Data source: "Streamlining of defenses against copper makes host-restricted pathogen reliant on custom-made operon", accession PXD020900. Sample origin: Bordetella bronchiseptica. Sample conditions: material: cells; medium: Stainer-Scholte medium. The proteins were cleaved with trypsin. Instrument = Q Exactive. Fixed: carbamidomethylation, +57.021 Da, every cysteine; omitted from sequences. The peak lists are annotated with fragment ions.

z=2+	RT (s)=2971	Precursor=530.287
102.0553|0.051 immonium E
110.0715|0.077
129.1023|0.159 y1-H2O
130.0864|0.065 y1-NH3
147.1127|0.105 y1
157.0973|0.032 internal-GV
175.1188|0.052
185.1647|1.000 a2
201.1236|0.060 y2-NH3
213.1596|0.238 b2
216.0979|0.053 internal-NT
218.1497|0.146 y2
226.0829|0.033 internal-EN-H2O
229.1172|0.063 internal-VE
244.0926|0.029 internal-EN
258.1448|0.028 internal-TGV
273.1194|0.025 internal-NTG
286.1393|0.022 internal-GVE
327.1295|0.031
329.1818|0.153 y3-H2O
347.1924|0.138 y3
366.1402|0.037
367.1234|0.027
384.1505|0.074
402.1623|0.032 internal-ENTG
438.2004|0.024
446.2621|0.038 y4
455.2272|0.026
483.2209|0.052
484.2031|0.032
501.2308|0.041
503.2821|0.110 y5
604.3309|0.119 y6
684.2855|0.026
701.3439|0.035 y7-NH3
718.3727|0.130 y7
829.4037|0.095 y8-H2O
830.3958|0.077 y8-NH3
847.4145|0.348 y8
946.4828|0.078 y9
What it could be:
- LVENTGVEAK	firm, 99%
Modified residues: none; Elemental formula: C45H78N12O17; Theoretical neutral mass: 1058.5608 Da; Backbone bonds with an ion: 9 of 9; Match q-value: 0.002; Protein's organism: Bordetella bronchiseptica; Observed mass: 1058.559 Da; Termini: one end was not made by the enzyme; Order taken from the database: none